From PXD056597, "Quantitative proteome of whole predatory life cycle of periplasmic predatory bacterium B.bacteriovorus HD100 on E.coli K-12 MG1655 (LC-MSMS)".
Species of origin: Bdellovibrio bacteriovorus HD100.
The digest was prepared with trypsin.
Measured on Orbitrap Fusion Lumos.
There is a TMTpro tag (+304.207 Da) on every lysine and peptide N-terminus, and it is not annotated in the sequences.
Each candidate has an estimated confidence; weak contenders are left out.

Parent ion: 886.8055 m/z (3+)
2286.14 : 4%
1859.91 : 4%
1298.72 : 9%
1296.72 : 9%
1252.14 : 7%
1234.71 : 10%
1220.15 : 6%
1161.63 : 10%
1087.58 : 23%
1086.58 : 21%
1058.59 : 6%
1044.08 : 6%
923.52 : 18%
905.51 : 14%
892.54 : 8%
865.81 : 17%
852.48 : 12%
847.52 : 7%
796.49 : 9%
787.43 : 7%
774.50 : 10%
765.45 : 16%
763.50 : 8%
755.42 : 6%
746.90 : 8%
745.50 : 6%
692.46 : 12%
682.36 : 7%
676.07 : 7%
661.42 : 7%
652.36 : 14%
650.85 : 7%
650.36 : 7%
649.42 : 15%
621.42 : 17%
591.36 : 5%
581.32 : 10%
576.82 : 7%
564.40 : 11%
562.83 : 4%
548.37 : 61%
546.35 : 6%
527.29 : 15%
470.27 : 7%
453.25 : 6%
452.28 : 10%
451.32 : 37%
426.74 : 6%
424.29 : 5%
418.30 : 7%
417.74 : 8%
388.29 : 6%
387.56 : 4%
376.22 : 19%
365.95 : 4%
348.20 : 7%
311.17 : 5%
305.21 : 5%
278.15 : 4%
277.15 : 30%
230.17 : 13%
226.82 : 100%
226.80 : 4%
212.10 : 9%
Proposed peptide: FEAISAYPIHGM[Oxidation]EEAAGIK (0.99)
Elemental formula: C108[13C]14H190N24[15N]4O35S; Monoisotopic mass: 2657.4020 Da; Matched intensity: 34%; From protein: Iron ABC transporter (Bd1610, Q6MML7); Protein positions: 34-52; Organism: Bdellovibrio bacteriovorus; Measured neutral mass: 2657.395 Da; Order taken from the database: P8-I9, H10-E13
Fragment annotation:
y_1+ +K 451.32
y_2+ +I 564.40
y_3+ +G 621.42
y_4+ +A 692.46
y_5+ +A 763.50
y_6+ +E 892.54
b_1+ +F 452.28
b_2+ +E 581.32
b_3+ +A 652.36
b_4+ +I 765.45
b_5+ +S 852.48
b_6+ +A 923.52
b_7+ +Y 1086.58
b_9+ +PI 1296.72
b_6-H2O+ 905.51
a_1+ 424.29
a_7+ 1058.59
PIH internal 348.20
whole tag 305.21
b_7+ isotope 1087.58